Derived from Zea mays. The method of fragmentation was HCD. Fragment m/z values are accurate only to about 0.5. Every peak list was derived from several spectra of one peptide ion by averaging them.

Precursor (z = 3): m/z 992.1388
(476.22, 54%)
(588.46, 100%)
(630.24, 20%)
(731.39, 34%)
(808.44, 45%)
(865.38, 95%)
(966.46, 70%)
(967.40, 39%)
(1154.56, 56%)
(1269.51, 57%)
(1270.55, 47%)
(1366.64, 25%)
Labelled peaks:
808.44 → y8
865.38 → y9
966.46 → y10
1154.56 → y12
1269.51 → y13
1366.64 → b13
731.39 → b14-18^2+
967.40 → y10 isotope
1270.55 → y13 isotope
Candidates: {"N(deam)M(ox)ITGTSQADC(cam)AVLIIDSTTGGFEAGISK": "about even", "NM(ox)ITGTSQ(deam)ADC(cam)AVLIIDSTTGGFEAGISK": "less likely"}